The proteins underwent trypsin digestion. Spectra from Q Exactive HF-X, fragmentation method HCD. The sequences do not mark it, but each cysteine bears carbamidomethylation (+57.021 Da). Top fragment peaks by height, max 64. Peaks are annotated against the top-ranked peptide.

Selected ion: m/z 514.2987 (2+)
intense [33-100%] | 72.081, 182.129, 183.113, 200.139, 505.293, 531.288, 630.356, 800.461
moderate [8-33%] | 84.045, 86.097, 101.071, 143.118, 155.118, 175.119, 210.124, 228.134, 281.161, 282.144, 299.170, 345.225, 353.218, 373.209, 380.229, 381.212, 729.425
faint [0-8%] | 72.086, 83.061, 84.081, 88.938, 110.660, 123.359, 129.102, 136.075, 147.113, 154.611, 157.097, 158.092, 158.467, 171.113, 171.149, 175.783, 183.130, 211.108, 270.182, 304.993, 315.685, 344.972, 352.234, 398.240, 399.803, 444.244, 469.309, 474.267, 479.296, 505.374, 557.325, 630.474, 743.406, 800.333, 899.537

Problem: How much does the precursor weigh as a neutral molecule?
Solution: It is 1026.583 Da, since (m/z − 1.00728) × 2 gives that value.

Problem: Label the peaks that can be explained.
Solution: y1+ +R = 175.119, y3+ +GL = 345.225, y4+ +E = 474.267, y5+ +G = 531.288, y6+ +V = 630.356, y6++ = 315.685, y7+ +V = 729.425, y8+ +A = 800.461, y9+ +V = 899.537, b2+ +QV = 228.134, b3+ +A = 299.170, b4+ +V = 398.240, y1-NH3+ = 158.092, b2-H2O+ = 210.124, b2-NH3+ = 211.108, b3-H2O+ = 281.161, b3-NH3+ = 282.144, b4-H2O+ = 380.229, b4-NH3+ = 381.212, b5-H2O+ = 479.296, a1+ = 101.071, a2+ = 200.139, prec-H2O++ = 505.293, internal VG-CO = 129.102, internal VA-CO = 143.118, internal VG = 157.097, internal VA = 171.113, internal VAV = 270.182, immonium V = 72.081, immonium E-H2O = 84.045, immonium L/I = 86.097

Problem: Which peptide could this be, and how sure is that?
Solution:
- QVAVVGEGLR [99%]

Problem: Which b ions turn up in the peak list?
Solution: b2, b3 and b4.

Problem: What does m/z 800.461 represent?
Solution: The ion observed at m/z 800.461 is y8+. It represents the last 8 residues (AVVGEGLR), charge 1+.

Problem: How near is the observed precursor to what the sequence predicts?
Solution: Taking 514.2984 as the calculated m/z, the error equals +0.6 ppm.

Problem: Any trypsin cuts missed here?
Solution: None.